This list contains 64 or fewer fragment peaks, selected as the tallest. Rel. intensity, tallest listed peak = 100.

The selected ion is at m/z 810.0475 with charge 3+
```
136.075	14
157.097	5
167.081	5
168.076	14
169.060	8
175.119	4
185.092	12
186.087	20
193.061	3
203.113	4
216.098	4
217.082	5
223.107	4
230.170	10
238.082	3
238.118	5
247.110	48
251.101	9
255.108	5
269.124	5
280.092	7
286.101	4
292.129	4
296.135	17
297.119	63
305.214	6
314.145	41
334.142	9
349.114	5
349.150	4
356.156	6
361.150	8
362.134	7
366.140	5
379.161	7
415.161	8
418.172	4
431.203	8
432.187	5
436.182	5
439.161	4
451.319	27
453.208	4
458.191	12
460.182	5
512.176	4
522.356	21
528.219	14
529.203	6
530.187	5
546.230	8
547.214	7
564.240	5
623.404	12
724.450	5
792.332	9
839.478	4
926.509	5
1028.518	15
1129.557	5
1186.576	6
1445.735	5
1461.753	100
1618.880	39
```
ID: VTDEENASSGADAPSASDTTAK(tmtpro)
Estimated confidence: fairly high, 90%
Molecular formula: C91[13C]7H159N25[15N]2O44; Share of listed intensity explained: 11%; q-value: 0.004; Precursor neutral mass: 2427.121 Da
Explained peaks:
ion	m/z
tag ion	305.214
y1	451.319
y2	522.356
y3	623.404
y4	724.450
y5	839.478
y6	926.509

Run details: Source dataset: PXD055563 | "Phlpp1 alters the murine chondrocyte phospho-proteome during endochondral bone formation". Sample origin: Mus musculus. Sample conditions: material: chondrocytes; extract: total protein (unenriched); fraction: 12. Cleaved with trypsin. Which instrument? Orbitrap Fusion Lumos.